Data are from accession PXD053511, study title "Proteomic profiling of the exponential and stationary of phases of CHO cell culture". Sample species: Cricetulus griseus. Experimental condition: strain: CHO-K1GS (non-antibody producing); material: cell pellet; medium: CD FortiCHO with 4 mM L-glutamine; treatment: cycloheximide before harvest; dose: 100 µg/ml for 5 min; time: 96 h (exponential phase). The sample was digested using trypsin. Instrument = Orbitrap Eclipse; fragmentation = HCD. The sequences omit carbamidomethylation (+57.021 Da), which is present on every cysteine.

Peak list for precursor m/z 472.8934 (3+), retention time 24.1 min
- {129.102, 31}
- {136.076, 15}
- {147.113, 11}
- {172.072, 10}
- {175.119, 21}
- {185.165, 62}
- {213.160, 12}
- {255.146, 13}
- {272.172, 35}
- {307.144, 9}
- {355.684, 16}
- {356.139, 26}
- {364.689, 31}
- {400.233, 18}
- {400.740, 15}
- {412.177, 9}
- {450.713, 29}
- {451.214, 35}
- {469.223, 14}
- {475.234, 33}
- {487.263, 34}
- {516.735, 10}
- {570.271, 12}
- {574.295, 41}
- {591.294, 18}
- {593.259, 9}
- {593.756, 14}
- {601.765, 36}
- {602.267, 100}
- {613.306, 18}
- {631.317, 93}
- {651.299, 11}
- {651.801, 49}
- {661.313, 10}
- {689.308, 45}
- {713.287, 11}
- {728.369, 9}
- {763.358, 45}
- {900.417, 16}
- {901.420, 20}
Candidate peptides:
  MSHLYGPGSSQPR - highly likely
Modified residues: none
Elemental formula: C60H93N19O19S
Theoretical neutral mass: 1415.6616 Da
Share of listed intensity explained: 47%
Bonds covered: 9 of 12
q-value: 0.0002
Neutral mass: 1415.658 Da
Order taken from the database: M1-H3, Y5-G6
Fragment assignments:
175.119 y1
272.172 y2
400.233 y3
487.263 y4
574.295 y5
631.317 y6
728.369 y7
364.689 y7^2+
356.139 b3
469.223 b4
689.308 b6
255.146 y2-NH3
613.306 y6-H2O
355.684 y7-H2O^2+
591.294 y11-NH3^2+
451.214 b4-H2O
661.313 a6
136.076 immonium Y